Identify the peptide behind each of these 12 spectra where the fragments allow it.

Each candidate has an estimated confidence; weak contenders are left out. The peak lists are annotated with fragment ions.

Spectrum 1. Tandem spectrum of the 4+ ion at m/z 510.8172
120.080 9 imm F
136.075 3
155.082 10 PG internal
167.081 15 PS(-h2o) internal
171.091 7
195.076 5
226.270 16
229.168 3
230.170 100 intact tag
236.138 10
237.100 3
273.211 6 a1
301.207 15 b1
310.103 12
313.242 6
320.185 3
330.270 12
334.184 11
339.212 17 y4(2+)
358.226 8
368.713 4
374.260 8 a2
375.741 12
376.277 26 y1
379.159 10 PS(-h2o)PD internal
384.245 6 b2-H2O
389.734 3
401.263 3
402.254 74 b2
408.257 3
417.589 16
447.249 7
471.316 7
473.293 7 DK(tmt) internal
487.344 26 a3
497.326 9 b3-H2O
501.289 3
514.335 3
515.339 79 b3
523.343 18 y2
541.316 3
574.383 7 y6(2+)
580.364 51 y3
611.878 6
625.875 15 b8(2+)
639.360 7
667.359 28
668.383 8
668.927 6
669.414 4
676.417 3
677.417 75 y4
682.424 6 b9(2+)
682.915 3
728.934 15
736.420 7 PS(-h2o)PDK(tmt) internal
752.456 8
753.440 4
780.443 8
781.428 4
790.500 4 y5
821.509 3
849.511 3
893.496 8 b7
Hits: {"(tmt)-ATLPS(-h2o)PDK(tmt)LPGFK(tmt)": "70%", "(tmt)-ATLPSPD(-h2o)K(tmt)LPGFK(tmt)": "20%"}
The peaks do not settle the modification site.
Protein: Ubiquitin-like modifier-activating enzyme 1 (UBA1, P22314)

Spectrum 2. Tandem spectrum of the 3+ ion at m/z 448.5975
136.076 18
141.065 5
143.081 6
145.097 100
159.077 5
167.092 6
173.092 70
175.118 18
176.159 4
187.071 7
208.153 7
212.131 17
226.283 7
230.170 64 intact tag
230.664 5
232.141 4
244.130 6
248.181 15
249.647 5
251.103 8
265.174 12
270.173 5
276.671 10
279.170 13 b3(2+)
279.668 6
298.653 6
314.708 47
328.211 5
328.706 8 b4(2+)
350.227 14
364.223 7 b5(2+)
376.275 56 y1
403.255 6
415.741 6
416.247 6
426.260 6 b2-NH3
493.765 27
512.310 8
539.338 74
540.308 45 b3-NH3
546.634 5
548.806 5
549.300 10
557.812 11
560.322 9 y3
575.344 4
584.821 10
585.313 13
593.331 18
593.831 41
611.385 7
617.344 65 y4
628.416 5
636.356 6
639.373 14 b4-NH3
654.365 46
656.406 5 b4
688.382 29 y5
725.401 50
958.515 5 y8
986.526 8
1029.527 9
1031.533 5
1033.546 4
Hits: {"(tmt)-RGNVAGDS(-h2o)K(tmt)": "60%", "(tmt)-RGNVAGD(-h2o)SK(tmt)": "30%"}
The peaks do not settle the modification site.

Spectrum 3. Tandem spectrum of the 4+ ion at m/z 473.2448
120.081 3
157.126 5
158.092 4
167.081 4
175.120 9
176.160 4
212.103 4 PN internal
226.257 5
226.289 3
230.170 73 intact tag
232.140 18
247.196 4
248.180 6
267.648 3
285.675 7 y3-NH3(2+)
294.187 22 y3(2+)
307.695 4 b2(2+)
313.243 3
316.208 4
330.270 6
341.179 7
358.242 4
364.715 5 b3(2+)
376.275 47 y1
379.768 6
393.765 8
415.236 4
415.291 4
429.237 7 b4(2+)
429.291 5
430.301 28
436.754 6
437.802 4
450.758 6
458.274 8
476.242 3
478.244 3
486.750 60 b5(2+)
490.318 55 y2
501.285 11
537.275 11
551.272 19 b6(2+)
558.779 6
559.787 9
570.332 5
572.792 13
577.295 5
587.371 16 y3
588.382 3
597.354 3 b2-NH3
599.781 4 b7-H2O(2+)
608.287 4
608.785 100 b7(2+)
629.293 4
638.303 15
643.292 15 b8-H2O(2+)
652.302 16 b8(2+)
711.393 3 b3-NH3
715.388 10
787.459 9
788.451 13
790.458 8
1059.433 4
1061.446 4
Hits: {"(tmt)-K(succ)RNEDEDSPNK(tmt)": "90%"}
Modified residues: a TMT 6/10/11-plex tag on the N-terminus, succinylation on K1 and a TMT 6/10/11-plex tag on K11
Matched intensity: 59%
Bonds covered: 9 of 10
Protein: Large ribosomal subunit protein eL31 (RPL31, P62899)
Residues whose order the peaks leave open: K1-R2

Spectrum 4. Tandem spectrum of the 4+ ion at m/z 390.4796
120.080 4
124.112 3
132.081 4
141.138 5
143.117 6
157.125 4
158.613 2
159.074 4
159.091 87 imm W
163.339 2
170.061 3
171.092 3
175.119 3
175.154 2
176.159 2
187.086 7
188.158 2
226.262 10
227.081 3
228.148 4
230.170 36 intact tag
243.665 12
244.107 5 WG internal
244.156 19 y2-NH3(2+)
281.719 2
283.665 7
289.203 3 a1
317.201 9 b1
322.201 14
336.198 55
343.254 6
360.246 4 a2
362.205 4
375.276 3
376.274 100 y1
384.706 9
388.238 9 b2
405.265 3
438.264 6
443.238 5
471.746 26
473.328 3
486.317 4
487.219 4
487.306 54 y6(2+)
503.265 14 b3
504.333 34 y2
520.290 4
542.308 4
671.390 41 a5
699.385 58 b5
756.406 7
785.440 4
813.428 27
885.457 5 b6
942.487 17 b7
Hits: {"(tmt)-SADT(-h2o)LWGIQK(tmt)": "50%"}

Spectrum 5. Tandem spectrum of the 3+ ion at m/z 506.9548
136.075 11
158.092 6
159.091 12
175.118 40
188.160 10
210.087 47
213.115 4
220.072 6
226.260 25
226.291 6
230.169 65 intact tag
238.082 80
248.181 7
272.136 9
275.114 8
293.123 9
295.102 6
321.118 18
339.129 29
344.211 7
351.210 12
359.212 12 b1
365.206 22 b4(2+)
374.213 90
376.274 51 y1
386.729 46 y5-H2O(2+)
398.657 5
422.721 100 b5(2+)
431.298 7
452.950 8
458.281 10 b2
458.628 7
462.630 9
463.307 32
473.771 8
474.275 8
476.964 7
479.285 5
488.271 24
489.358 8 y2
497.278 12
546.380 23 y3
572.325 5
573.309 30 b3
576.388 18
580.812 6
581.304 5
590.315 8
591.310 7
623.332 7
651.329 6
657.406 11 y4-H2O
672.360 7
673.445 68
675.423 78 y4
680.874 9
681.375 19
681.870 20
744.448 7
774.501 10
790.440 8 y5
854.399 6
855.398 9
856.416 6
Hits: {"(tmt)-EVDRN(deam)EGLK(tmt)": "99%"}
Modified residues: a TMT 6/10/11-plex tag on the N-terminus, deamidation on N5 and a TMT 6/10/11-plex tag on K9
Matched intensity: 37%
Bonds covered: 8 of 8
Protein: Ras-related protein Rab-18 (RAB18, Q9NP72)
Residues whose order the peaks leave open: none

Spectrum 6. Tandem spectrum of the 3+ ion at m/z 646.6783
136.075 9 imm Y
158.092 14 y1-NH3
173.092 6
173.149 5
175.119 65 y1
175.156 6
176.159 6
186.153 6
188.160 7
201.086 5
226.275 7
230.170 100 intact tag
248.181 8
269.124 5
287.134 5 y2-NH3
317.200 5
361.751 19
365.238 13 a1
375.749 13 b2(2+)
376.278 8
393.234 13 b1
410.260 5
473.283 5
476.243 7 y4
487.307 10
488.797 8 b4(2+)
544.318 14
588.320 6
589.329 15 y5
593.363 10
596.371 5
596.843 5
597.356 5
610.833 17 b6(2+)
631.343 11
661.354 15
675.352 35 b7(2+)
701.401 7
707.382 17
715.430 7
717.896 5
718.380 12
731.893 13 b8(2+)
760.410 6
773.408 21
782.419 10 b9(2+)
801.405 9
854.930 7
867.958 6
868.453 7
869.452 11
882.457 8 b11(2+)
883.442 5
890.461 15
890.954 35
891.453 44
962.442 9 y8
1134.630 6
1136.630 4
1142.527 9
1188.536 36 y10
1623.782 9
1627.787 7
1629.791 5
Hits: {"(tmt)-YK(tmt)PES(fo)EELTAER": "90%"}
Modified residues: a TMT 6/10/11-plex tag on the N-terminus, a TMT 6/10/11-plex tag on K2 and formylation on S5
Matched intensity: 47%
Bonds covered: 8 of 11
Protein: Protein disulfide-isomerase (P4HB, P07237)
Residues whose order the peaks leave open: P3-E4, S5-E6, A10-E11

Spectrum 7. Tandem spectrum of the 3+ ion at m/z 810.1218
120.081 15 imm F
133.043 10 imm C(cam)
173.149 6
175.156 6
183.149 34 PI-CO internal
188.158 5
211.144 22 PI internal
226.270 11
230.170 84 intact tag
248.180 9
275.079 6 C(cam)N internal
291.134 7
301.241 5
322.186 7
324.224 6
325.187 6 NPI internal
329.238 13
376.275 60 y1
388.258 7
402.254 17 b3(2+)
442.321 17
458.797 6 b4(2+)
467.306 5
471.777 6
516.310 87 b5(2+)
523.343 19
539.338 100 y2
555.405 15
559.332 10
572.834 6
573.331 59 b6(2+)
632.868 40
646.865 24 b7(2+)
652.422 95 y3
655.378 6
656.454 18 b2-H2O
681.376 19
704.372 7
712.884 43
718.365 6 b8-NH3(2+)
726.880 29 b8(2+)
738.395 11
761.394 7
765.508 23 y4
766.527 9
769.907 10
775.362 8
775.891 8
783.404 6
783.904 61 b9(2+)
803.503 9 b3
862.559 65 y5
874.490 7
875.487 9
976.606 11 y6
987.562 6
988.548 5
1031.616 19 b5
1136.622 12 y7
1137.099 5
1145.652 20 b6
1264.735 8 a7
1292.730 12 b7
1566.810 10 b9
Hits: {"(tmt)-SK(tmt)ELDNFC(cam)NPIIYK(tmt)": "99%"}
Modified residues: a TMT 6/10/11-plex tag on the N-terminus, a TMT 6/10/11-plex tag on K2, carbamidomethylation on C8 and a TMT 6/10/11-plex tag on K14
Matched intensity: 72%
Bonds covered: 11 of 13
Protein: Heat shock 70 kDa protein 4L (HSPA4L, O95757)
Residues whose order the peaks leave open: S1-E3

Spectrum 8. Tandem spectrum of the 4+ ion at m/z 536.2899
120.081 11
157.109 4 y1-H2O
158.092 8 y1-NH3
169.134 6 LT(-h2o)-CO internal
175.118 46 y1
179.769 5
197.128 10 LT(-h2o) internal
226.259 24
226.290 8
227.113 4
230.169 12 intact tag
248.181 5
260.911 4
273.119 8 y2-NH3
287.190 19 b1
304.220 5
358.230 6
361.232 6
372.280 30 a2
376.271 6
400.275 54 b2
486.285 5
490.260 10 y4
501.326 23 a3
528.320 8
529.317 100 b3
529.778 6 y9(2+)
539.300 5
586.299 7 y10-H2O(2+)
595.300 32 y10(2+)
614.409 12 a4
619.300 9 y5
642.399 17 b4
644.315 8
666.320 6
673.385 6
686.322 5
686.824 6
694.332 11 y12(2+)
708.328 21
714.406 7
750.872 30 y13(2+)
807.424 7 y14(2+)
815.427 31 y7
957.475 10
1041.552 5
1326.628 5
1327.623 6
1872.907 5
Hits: {"(tmt)-GIEILT(-h2o)DMSRPVELSDR": "60%", "(tmt)-GIEILTD(-h2o)MSRPVELSDR": "20%", "(tmt)-GIEILTDMS(-h2o)RPVELSDR": "5%"}
The peaks do not settle the modification site.
Protein: T-complex protein 1 subunit delta (CCT4, P50991)

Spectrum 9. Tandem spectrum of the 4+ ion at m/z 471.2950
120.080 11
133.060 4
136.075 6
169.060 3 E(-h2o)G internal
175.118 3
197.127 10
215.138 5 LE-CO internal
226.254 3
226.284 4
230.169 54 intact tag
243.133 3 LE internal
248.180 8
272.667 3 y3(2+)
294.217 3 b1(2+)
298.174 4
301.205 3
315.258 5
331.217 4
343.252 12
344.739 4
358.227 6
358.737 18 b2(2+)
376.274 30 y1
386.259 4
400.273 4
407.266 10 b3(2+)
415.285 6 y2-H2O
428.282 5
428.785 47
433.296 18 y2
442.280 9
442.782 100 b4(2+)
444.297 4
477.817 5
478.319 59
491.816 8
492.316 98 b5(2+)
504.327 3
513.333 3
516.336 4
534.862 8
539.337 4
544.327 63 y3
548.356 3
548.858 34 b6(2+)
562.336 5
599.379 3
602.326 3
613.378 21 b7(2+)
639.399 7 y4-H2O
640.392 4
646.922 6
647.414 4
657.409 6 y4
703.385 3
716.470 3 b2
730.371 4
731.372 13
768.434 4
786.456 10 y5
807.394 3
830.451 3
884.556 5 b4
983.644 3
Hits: {"(tmt)-K(tmt)EPAVLELE(-h2o)GK(tmt)": "90%"}
Modified residues: a TMT 6/10/11-plex tag on the N-terminus, a TMT 6/10/11-plex tag on K1, dehydration on E9 and a TMT 6/10/11-plex tag on K11
Matched intensity: 61%
Bonds covered: 10 of 10
Protein: Adenylyl cyclase-associated protein 1 (CAP1, Q01518)
Residues whose order the peaks leave open: none

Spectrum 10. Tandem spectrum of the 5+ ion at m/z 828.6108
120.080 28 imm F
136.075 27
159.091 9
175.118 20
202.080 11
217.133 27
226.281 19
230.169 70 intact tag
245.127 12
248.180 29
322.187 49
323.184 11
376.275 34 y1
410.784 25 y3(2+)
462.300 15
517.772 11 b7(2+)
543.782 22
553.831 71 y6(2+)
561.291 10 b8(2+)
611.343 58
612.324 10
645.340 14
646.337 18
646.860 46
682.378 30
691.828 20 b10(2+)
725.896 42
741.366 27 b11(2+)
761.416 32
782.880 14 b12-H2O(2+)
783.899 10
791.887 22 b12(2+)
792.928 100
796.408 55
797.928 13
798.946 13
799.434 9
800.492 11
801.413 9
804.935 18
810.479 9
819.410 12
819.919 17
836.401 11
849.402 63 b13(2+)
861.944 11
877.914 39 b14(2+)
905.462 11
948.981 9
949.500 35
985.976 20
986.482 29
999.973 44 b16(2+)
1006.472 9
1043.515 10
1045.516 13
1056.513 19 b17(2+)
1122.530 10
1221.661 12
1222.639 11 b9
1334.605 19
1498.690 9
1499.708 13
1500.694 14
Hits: {"(tmt)-RGSDELFSTC(cam)VTN(deam)GPFIMSSNSASAANGNDSK(tmt)K(tmt) at M+1": "60%", "(tmt)-RGSDELFSTC(cam)VTNGPFIMSSNSASAAN(deam)GNDSK(tmt)K(tmt) at M+1": "20%"}

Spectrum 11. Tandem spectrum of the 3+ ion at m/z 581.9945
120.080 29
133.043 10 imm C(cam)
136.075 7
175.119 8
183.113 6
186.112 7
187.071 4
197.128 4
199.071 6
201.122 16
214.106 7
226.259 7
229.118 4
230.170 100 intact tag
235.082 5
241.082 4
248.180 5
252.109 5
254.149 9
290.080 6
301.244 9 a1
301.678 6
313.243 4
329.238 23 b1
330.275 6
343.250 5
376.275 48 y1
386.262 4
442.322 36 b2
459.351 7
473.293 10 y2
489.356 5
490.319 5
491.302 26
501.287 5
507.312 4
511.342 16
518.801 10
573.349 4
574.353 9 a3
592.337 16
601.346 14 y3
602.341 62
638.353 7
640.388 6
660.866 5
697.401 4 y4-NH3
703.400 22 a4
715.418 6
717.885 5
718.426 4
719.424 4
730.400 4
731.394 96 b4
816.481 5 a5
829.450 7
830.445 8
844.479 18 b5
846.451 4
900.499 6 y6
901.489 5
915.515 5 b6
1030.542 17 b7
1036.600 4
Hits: {"(tmt)-VLC(cam)ELADLQD(-h2o)K(tmt)": "60%"}

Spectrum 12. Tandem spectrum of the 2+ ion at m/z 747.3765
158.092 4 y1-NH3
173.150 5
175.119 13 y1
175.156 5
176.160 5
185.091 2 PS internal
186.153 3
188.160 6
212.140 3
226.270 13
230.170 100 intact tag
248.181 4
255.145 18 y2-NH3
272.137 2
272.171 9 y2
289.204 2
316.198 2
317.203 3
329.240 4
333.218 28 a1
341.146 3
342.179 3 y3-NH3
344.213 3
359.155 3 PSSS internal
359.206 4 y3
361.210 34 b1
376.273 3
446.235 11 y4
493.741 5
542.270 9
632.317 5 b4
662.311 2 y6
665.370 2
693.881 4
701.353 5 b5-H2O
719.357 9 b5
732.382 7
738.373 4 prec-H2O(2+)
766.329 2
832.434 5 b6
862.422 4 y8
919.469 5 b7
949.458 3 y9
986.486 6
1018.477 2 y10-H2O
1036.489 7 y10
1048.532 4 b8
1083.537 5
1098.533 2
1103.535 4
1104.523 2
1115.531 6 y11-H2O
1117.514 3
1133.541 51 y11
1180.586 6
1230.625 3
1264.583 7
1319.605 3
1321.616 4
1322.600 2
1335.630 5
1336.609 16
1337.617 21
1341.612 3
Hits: {"(tmt)-MPSSSLSESSPR": "99%"}
Modified residues: a TMT 6/10/11-plex tag on the N-terminus
Matched intensity: 64%
Bonds covered: 11 of 11
Protein: Zinc finger C3H1 domain-containing protein (ZFC3H1, O60293)
Residues whose order the peaks leave open: none

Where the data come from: The sample is from Homo sapiens. Conditions of this sample: strain: SaOS-2; material: osteosarcoma cells; tmt mix: MST4 overexpression and empty vector control, three replicates each. Cleavage enzyme: trypsin. MS/MS on Orbitrap Fusion, fragmentation by HCD.